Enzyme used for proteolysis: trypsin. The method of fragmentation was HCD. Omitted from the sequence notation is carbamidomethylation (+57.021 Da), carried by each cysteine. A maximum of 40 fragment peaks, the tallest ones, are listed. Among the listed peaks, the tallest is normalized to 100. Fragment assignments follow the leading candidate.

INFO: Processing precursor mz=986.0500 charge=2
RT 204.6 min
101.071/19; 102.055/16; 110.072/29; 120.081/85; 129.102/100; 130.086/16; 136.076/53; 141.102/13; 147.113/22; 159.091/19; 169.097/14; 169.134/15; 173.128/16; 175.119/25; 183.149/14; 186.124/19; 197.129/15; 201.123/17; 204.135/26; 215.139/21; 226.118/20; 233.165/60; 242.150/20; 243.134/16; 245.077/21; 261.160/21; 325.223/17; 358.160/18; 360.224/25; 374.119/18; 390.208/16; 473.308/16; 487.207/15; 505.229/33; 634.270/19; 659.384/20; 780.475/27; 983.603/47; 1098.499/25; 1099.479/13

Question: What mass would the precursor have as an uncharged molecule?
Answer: 1970.085 Da, calculated as (m/z − 1.00728) × 2.

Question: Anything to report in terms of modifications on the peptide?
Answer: No, there is none to report.

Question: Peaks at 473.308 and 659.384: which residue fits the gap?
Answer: Gap: 186.076 | Match: tryptophan (W) | Residue mass: 186.079

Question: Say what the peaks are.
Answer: y(1)-H2O (129.102); imm F (120.081); a(2) (233.165); y(9) (983.603); b(4) (505.229); y(2) (204.135); y(4) (360.224); y(1) (147.113); internal-ED (245.077); internal-IE-CO (215.139); b(2) (261.160); internal-LQ (242.150); y(6) (659.384); imm Q (101.071); b(5) (634.270); y(2)-H2O (186.124); imm W (159.091); internal-IED (358.160); internal-EDE (374.119); internal-PVK (325.223); y(5) (473.308); y(1)-NH3 (130.086); imm E (102.055); internal-IE (243.134); internal-PV-CO (169.134); internal-IEDE (487.207); internal-PV (197.129)

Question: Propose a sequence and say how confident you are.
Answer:
1) FIEDELQIPVKWIGVGK, probability 99%

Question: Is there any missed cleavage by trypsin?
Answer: 1 missed: after K11.

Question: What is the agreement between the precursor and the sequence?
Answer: That is an error of -1.1 ppm, since the calculated m/z is 986.0511.

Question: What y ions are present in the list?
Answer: y1, y2, y4, y5, y6 and y9.